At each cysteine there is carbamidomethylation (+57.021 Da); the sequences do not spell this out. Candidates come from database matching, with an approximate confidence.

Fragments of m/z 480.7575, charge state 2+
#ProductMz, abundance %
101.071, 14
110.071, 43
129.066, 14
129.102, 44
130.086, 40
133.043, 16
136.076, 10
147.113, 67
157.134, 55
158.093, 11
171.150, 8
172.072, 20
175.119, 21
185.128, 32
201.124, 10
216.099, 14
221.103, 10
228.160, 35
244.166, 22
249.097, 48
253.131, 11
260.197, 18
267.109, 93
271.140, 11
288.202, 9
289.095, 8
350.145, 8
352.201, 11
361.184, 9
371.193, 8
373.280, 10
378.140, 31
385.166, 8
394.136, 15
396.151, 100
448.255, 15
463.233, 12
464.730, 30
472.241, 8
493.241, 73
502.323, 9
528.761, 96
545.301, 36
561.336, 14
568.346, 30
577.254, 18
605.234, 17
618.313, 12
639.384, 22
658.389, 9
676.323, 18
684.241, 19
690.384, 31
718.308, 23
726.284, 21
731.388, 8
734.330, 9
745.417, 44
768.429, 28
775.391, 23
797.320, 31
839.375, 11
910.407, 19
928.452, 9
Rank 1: TNSIQELR - 90%
Calculated mass: 959.5036 Da
Precursor error: -3.3 ppm
Intensity explained: 11%
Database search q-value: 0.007
Neutral mass: 959.500 Da
Stretches of unproven order: T1-N2, Q5-E6
Annotation: 101.071 -> imm Q; 158.093 -> y1-NH3; 175.119 -> y1; 216.099 -> b2; 288.202 -> y2; 472.241 -> precursor-NH3²⁺; 545.301 -> y4; 658.389 -> y5; 745.417 -> y6

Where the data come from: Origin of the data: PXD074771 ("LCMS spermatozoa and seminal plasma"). The sample analysed here came from Equus caballus. Recorded for this sample: material: seminal plasma. Cleaved with trypsin. The spectra come from Q Exactive HF, and fragmentation was by HCD.